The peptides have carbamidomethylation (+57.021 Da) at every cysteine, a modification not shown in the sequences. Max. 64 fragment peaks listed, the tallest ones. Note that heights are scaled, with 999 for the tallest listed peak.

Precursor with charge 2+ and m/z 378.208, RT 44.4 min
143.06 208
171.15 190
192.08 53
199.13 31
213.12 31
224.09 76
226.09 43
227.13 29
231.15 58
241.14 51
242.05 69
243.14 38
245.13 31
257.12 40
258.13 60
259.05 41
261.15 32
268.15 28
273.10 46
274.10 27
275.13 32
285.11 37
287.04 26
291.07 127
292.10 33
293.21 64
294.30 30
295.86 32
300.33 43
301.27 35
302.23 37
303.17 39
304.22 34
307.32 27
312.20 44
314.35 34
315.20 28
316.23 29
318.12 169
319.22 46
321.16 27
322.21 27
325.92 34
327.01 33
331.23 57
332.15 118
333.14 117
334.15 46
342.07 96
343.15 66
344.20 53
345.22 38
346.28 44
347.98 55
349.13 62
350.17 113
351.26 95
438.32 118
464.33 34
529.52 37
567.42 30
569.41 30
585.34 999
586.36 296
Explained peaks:
y3 +GFK: 351.26
y4 +S: 438.32
y5 +F: 585.34
b2 +GI: 171.15
b3 +F: 318.12
a2: 143.06
y5 13C: 586.36
Shortlist:
#1 GIFSGFK (confidence 95%)
Modified residues: none
Chemical formula: C37H54N8O9
Monoisotopic mass: 754.4014 Da
Protein match: Mitochondrial carrier protein (TCDM_00031, V5BT68)
Location: 60-66
Taxon: Trypanosoma cruzi
Residues whose order the peaks leave open: G1-I2, G5-K7

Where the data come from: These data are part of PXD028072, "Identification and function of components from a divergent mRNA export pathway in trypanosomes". Origin (species): Trypanosoma cruzi Dm28c. Sample details: strain: Dm28c; genotype: wild type. Protease used: trypsin. Instrument: LTQ Orbitrap XL ETD. Fragment m/z values are accurate only to about 0.5.